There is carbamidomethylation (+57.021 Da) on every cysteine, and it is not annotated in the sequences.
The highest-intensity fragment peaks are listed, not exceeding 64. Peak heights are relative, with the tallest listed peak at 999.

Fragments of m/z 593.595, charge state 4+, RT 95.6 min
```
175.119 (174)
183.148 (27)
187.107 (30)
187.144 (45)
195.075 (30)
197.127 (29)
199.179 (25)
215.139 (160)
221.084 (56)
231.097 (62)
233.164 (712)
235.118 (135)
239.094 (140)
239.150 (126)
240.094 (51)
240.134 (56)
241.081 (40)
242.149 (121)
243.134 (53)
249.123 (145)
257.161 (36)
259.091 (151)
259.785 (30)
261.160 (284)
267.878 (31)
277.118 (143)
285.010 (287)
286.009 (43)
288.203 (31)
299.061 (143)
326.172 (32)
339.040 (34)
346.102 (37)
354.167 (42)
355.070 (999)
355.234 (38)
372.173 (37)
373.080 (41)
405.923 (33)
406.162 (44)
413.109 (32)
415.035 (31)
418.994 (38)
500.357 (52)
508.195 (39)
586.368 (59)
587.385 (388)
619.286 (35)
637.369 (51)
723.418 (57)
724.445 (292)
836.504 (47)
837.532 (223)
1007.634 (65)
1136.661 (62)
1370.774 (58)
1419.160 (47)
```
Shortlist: {"LFEELLQKPHEGIIHSLVLR": 0.99}
Modified residues: none | Species: Homo sapiens | Stretches of unproven order: L1-F2, E3-K8, G12-I13, L17-V18
Peak labels: 175.119 is y1 | 233.164 is a2 | 242.149 is y6+++ | 261.160 is b2 | 288.203 is y2 | 354.167 is int(EEL-H2O) | 355.234 is int(LLQ) | 372.173 is int(EEL) | 406.162 is int(FEE) | 500.357 is y4 | 587.385 is y5 | 637.369 is y11++ | 724.445 is y6 | 837.532 is y7 | 1007.634 is y9 | 1136.661 is y10 | 1370.774 is y12

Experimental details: Biological source: Homo sapiens. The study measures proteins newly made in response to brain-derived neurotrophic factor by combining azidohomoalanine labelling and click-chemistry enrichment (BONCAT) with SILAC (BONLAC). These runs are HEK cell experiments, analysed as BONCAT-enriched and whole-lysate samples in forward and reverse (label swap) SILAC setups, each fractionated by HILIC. Sample details: material: cultured cells; fraction: HILIC fraction 11. Peptides were generated by digestion with trypsin. The fragmentation method was HCD.